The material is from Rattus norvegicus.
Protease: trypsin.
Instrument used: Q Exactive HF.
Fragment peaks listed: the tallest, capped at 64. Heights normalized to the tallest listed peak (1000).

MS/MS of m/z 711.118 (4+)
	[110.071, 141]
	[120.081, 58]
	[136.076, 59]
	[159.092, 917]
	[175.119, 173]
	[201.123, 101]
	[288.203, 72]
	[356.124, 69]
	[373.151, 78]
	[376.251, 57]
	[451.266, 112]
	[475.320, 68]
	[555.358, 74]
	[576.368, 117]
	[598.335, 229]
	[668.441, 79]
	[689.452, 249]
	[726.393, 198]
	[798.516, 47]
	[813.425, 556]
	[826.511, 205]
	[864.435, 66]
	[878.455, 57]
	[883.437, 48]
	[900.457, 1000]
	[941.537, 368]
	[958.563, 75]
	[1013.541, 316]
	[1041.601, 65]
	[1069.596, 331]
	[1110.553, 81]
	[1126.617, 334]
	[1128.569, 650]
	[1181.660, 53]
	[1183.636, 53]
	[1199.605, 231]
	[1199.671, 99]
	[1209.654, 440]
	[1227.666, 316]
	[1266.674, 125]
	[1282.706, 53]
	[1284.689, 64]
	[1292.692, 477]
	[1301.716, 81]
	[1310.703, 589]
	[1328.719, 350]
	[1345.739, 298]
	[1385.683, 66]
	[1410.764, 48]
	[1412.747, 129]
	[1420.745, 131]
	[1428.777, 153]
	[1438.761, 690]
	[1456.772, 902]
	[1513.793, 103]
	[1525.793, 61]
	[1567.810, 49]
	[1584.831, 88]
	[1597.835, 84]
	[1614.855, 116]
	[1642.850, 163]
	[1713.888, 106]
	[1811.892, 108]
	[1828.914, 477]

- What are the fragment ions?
  175.119 = y1 +R; 288.203 = y2 +L; 451.266 = y3 +Y; 598.335 = y4 +F; 726.393 = y5 +Q; 813.425 = y6 +S; 900.457 = y7 +S; 1013.541 = y8 +L; 1128.569 = y9 +D; 1199.605 = y10 +A; 1385.683 = y11 +W; 376.251 = b1 +[+304.2071]-A; 475.320 = b2 +V; 576.368 = b3 +T; 689.452 = b4 +L; 826.511 = b5 +H; 941.537 = b6 +D; 1069.596 = b7 +Q; 1126.617 = b8 +G; 1227.666 = b9 +T; 1328.719 = b10 +T; 1456.772 = b11 +Q; 1642.850 = b12 +W; 1713.888 = b13 +A; 1828.914 = b14 +D; 883.437 = y7-NH3; 1110.553 = y9-H2O; 1209.654 = b9-H2O; 1310.703 = b10-H2O; 1438.761 = b11-H2O; 1811.892 = b14-NH3; 798.516 = a5; 1041.601 = a7; 1199.671 = a9; 1428.777 = a11; 1614.855 = a12; 201.123 = VT internal; 373.151 = WAD internal; 110.071 = imm. H; 120.081 = imm. F; 136.076 = imm. Y; 159.092 = imm. W

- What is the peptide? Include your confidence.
  [+304.2071]-AVTLHDQGTTQWADLSSQFYLR (0.99)

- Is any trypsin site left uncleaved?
  Missed cleavages: none.